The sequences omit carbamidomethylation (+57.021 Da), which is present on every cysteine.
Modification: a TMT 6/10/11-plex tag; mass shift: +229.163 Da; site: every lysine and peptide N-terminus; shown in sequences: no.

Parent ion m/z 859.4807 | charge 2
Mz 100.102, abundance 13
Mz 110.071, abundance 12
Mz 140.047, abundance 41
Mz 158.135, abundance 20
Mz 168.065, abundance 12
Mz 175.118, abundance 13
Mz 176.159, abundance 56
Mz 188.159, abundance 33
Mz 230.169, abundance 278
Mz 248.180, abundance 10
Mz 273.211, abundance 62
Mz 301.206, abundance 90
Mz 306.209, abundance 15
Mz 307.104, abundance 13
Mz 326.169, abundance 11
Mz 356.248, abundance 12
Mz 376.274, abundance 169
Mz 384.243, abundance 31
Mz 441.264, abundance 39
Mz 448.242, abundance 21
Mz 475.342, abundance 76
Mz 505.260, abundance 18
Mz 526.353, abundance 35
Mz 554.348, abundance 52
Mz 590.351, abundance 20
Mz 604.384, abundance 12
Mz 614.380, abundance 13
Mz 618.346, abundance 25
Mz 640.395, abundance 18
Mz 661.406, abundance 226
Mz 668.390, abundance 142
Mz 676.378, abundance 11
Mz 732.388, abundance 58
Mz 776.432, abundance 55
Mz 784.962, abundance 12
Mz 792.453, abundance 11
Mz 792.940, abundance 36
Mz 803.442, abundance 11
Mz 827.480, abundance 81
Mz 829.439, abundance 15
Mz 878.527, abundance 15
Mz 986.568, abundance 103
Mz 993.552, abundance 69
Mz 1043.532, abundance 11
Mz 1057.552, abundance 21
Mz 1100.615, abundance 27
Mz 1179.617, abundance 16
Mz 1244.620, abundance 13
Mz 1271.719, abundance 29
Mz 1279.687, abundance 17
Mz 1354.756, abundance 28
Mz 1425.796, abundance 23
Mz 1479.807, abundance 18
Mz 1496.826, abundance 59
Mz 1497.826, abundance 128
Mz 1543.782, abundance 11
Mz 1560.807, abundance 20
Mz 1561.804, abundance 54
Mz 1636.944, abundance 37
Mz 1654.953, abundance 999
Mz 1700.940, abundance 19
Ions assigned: 376.27 is y1, 475.34 is y2, 604.38 is y3, 661.41 is y4, 776.43 is y5, 986.57 is y7, 1100.62 is y8, 301.21 is b1, 448.24 is b2, 505.26 is b3, 618.35 is b4, 732.39 is b5, 829.44 is b6, 1057.55 is b8, 384.24 is b2-CH4SO, 441.26 is b3-CH4SO, 554.35 is b4-CH4SO, 668.39 is b5-CH4SO, 878.53 is b7-CH4SO, 993.55 is b8-CH4SO, 1179.62 is b10-CH4SO, 273.21 is a1, 590.35 is a4, 827.48 is p-CH4SO++, 326.17 is internal PID, 230.17 is cleaved tag
Hits:
1. AM(ox)GLNPIDGEVK (99%)
Molecular formula: C69[13C]8H130N16[15N]2O23S
Monoisotopic mass: 1716.9486 Da
Error: -1.0 ppm
Backbone bonds with an ion: 11 of 11
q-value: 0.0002
Protein: EF-hand domain-containing protein (NEMVEDRAFT_v1g160634, A7RMQ2)
Protein's organism: Nematostella vectensis
Stretches of unproven order: none

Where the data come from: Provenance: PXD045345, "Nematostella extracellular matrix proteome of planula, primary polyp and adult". Sampled organism(s): Nematostella vectensis. Conditions of this sample: material: decellularized mesoglea (extracellular matrix). The digest was prepared with trypsin. Measured on Q Exactive.